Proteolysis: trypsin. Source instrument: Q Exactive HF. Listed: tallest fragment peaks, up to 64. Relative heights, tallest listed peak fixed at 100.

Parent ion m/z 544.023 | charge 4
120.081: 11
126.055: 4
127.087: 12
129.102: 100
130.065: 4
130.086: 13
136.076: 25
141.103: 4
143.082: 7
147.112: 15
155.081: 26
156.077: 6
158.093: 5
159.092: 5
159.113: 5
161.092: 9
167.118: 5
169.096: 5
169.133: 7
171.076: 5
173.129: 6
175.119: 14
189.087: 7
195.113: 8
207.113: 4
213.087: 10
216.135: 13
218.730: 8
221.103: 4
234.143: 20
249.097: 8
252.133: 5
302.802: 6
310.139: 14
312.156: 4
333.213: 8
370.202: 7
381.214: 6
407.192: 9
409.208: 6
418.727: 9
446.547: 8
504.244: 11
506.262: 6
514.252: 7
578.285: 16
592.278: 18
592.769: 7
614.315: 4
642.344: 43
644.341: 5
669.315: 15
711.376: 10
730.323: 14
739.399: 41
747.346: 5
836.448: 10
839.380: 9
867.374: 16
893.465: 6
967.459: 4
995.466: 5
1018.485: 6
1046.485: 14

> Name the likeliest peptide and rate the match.
1. TSKPTRDMEHPGPPPPDVSK (0.99)

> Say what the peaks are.
y1-H2O 129.102, y1-NH3 130.086, y1 147.112, b3 2+ 159.092, a2 161.092, b2-H2O 171.076, b2 189.087, y2-H2O 216.135, y2 234.143, internal-PGP 252.133, internal-PPD 310.139, internal-PDV 312.156, y3 333.213, y7 2+ 370.202, internal-PPPD 407.192, internal-PPDV 409.208, y8 2+ 418.727, b12 3+ 446.547, internal-PPPPD 504.244, internal-PPPDV 506.262, b10 2+ 592.278, y6 642.344, b12 2+ 669.315, y7 739.399, y8 836.448, y9 893.465, b9 1046.485

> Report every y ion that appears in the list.
y1, y2, y3, y6, y7, y8 and y9.